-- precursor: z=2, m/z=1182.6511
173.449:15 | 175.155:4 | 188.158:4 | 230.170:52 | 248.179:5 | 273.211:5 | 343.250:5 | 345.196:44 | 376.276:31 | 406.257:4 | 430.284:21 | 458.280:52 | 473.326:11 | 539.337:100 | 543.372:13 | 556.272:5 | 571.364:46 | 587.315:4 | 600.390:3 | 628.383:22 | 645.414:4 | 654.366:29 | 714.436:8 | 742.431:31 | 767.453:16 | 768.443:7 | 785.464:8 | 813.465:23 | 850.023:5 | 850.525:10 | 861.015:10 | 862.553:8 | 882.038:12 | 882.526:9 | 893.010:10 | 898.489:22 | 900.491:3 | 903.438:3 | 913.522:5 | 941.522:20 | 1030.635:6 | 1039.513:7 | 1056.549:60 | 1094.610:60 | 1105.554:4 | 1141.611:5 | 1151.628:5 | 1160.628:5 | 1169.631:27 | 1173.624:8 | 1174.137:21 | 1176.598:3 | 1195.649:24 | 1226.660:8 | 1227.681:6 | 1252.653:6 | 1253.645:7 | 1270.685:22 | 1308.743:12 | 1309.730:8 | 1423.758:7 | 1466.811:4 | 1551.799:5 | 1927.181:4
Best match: [TMT6plex]-DLIGNAQDITPVMLDYK[TMT6plex] 99%
Chemical formula: C100[13C]8H176N22[15N]2O32S | Theoretical neutral mass: 2363.2812 Da | Precursor error: +2.7 ppm | Explained intensity: 78% | Cleavages seen: 15 of 16 | Neutral mass: 2363.288 Da
Assigned peaks: 539.34 (y2); 1056.55 (b8); 1094.61 (y7); 230.17 (tag ion); 458.28 (b2); 571.36 (b3); 345.20 (b1); 742.43 (b5); 376.28 (y1); 654.37 (y3); 1169.63 (b9); 1195.65 (y8); 813.47 (b6); 1270.69 (b10); 898.49 (y5); 628.38 (b4); 1174.14 (p-NH3++); 430.28 (a2); 941.52 (b7); 767.45 (y4); 543.37 (a3); 1308.74 (y9); 714.44 (a5); 1423.76 (y10); 1253.65 (b10-NH3); 1039.51 (b8-NH3); 1151.63 (b9-H2O); 1466.81 (b12); 600.39 (a4)

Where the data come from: The biological material was derived from Arabidopsis thaliana. Experimental condition: material: seedling. Cleavage enzyme: trypsin. MS2 spectra: HCD, acquired on Q Exactive.